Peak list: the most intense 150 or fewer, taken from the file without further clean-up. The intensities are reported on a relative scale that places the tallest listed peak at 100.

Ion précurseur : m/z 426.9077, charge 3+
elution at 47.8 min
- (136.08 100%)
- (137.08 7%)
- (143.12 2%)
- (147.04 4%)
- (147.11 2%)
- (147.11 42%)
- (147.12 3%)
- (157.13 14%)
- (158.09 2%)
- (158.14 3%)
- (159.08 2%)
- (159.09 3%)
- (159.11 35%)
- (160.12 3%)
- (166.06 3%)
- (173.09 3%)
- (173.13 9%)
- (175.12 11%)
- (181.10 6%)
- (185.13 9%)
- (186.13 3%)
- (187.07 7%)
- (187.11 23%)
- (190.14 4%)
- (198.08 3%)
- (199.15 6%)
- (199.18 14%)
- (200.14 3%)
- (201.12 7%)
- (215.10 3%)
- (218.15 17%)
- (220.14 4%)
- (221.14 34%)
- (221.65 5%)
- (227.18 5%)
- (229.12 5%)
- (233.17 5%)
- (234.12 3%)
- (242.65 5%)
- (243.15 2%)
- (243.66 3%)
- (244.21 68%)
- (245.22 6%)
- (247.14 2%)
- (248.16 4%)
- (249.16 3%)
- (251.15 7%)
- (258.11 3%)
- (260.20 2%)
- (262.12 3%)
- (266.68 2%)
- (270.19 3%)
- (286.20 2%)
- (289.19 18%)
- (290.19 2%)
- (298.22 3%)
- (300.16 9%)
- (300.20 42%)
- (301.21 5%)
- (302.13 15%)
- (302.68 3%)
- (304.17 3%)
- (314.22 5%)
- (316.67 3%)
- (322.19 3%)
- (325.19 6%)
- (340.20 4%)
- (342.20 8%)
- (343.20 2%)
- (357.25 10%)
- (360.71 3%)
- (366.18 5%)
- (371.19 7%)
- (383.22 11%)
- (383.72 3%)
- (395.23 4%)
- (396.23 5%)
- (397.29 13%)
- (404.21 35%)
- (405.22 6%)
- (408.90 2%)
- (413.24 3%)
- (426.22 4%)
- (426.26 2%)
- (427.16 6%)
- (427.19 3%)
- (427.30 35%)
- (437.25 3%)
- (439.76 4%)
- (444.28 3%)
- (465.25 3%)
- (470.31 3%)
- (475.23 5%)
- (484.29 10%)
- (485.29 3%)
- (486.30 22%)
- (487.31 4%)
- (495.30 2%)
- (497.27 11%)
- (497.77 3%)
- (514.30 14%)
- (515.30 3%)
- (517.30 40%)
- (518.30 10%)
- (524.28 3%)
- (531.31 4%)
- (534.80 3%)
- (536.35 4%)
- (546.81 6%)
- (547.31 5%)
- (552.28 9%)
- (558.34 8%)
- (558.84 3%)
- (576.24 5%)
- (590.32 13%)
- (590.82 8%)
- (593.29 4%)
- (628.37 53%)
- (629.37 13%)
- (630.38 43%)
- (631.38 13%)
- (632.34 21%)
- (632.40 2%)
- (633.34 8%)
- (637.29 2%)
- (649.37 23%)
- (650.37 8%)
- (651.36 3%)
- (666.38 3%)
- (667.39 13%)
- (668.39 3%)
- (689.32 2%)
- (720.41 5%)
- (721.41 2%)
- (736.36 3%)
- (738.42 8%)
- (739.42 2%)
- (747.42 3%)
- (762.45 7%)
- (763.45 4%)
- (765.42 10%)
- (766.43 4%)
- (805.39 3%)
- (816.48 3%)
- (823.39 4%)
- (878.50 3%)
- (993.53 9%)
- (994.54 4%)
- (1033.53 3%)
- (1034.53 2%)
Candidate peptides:
1. VSVDIHPSSPLK, near certain
Mods: none
Elemental formula: C57H95N15O18
Bond coverage: 11 of 11
Protein: Uncharacterized protein (EHI_008120, C4LYE6)
Position in protein: 235-246
Species: Entamoeba histolytica
Precursor neutral mass: 1277.701 Da
Explained peaks: y6 at 628.37 | y1 at 147.11 | a2 at 159.11 | b2 at 187.11 | int. SVD at 302.13 | y11^2 at 590.32 | y6 iso1 at 629.37 | y7^2 at 383.22 | y9^2 at 497.27 | y7 at 765.42 | y3 at 357.25 | y9 at 993.53 | y11^2 iso1 at 590.82 | y10^2 at 546.81 | int. DIH at 366.18 | y10^2 iso1 at 547.31 | y7 iso1 at 766.43 | y9 iso1 at 994.54 | y5 at 531.31 | y8^2 at 439.76 | y9^2 iso1 at 497.77 | y4 at 444.28 | y7^2 iso1 at 383.72 | y7-H2O at 747.42 | a2 iso1 at 160.12 | int. VDIH at 465.25 | y8 at 878.50 | y2 at 260.20

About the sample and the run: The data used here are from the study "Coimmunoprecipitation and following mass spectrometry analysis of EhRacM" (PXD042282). Material from Entamoeba histolytica HM-1:IMSS was analysed. Experimental condition: strain: HM-1:IMSS; material: trophozoites; genotype: empty vector (pEhEx-HA mock); treatment: DSP crosslinking; medium: BIS medium; extract: anti-HA co-immunoprecipitation eluate. Peptides were produced with trypsin as the protease. Recorded on Orbitrap Fusion Lumos.